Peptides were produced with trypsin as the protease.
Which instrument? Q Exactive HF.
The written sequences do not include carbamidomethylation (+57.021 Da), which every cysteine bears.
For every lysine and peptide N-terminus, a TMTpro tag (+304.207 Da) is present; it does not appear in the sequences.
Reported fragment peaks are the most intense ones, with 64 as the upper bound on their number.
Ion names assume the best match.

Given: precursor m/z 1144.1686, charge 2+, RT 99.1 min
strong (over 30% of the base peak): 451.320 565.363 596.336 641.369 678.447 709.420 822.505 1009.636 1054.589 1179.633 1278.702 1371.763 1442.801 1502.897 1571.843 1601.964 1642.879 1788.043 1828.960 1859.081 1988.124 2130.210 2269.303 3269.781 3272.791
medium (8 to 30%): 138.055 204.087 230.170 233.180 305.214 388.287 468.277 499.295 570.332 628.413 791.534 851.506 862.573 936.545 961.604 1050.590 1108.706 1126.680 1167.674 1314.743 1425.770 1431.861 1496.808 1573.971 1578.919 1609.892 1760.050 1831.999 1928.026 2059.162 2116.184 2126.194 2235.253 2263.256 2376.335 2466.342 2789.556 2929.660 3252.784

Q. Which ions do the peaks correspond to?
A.
- 451.320: y1
- 565.363: y2
- 678.447: y3
- 791.534: y4
- 862.573: y5
- 1009.636: y6
- 1108.706: y7
- 1578.919: y11
- 468.277: b1
- 596.336: b2
- 709.420: b3
- 822.505: b4
- 936.545: b5
- 1050.590: b6
- 1179.633: b7
- 1278.702: b8
- 1425.770: b9
- 1496.808: b10
- 1609.892: b11
- 305.214: whole tag

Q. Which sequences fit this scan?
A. YQILNNEVFAILNK - very strong

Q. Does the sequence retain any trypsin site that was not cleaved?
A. There are none.